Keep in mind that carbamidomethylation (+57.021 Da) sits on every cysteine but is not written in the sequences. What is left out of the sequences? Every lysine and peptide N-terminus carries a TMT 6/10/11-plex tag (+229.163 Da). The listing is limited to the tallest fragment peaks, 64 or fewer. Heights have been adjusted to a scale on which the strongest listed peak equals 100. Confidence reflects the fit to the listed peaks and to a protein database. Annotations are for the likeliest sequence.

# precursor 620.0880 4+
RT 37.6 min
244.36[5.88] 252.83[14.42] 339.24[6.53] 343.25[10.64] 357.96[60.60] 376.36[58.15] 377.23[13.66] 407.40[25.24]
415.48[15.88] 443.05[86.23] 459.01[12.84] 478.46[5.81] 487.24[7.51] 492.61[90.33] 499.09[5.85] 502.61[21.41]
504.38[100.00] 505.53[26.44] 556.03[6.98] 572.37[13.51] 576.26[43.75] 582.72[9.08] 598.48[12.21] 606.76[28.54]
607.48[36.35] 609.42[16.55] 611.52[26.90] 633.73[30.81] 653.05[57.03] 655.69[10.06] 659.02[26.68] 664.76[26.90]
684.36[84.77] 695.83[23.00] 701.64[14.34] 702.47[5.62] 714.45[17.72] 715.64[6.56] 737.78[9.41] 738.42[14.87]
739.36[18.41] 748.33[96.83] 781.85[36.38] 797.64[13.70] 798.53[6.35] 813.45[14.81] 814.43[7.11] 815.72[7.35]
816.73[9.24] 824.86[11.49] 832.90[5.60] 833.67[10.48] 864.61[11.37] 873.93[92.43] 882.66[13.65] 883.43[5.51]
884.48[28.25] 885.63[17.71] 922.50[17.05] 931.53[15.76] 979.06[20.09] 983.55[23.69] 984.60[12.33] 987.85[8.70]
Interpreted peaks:
376.36 → y1+
504.38 → y2+
252.83 → y2++
714.45 → y4+
357.96 → y4++
415.48 → y5++
459.01 → y6++
633.73 → y9++
748.33 → y11++
797.64 → y12++
832.90 → y13++
572.37 → b3+
813.45 → b5+
884.48 → b6+
983.55 → b7+
606.76 → b9++
664.76 → b10++
737.78 → b11++
781.85 → b12++
824.86 → b13++
882.66 → b14++
987.85 → b16++
487.24 → y2-NH3+
377.23 → y1+ M+1
505.53 → y2+ M+1
715.64 → y4+ M+1
814.43 → b5+ M+1
885.63 → b6+ M+1
984.60 → b7+ M+1
Proposed sequence: VENLQAVQTDFSSDPLQK (prob. 99%)
Chemical formula: C103[13C]8H179N25[15N]2O36 | Calculated monoisotopic mass: 2476.3215 Da | Matched intensity: 46% | Bonds covered: 12 of 17 | Protein match: Guanine nucleotide-exchange factor SEC12 (PREB, Q9HCU5) | Organism: Homo sapiens | Precursor neutral mass: 2476.323 Da

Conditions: Sample from Homo sapiens. The study evaluates how the choice of heating temperatures affects the sensitivity of the proteome integral solubility alteration (PISA) thermal shift assay. Human cell line lysate was treated with a ligand (here 10 mM NAD) or control, heated at selected temperatures (52 and 54 °C), and the soluble fractions were compared by TMT-based quantitative proteomics. Recorded for this sample: material: cell line lysate. enzyme=trypsin. The instrument in this experiment was Orbitrap Fusion; ions were fragmented by CID. Fragments were measured at unit resolution, so match them within 0.5 m/z.